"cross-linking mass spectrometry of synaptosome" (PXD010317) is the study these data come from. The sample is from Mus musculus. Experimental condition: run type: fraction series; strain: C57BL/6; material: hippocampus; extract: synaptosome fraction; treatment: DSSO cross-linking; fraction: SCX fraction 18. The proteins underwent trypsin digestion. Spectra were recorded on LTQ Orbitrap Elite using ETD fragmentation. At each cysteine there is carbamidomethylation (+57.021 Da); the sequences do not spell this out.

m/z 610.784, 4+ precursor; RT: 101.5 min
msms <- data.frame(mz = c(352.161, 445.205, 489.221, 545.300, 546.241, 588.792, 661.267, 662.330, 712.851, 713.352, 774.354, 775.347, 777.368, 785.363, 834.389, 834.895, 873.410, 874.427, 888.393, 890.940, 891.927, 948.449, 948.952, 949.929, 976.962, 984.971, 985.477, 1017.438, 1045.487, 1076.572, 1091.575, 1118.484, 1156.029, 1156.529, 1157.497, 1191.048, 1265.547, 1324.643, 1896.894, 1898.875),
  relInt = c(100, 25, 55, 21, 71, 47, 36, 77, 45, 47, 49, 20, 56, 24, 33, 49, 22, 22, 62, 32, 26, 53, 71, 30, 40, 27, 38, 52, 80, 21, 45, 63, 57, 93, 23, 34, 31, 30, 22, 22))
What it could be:
1. NGYHGDLNETFFVGDVDEGARK (secure)
Elemental formula: C106H154N30O37
Theoretical neutral mass: 2439.1091 Da
Marked peaks:
z(8): 873.410
z(11)²⁺ +FVG: 588.792
z(12)²⁺ +F: 662.330
z(13)²⁺ +T: 712.851
z(14)²⁺ +E: 777.368
z(15)²⁺ +N: 834.389
z(16)²⁺ +L: 890.940
z(17)²⁺ +D: 948.449
z(18)²⁺ +G: 976.962
z(19)²⁺ +H: 1045.487
c(3) +NGY: 352.161
c(4) +H: 489.221
c(5) +G: 546.241
c(6) +D: 661.267
c(7) +L: 774.354
c(8) +N: 888.393
c(9) +E: 1017.438
c(10) +T: 1118.484
c(11) +F: 1265.547
c(21)²⁺: 1156.029
z(5)+H: 545.300
z(8)+H: 874.427
z(17)+H: 1896.894
z(13)²⁺ isotope: 713.352
z(15)²⁺ isotope: 834.895
z(17)²⁺ isotope: 948.952
c(21)²⁺ isotope: 1156.529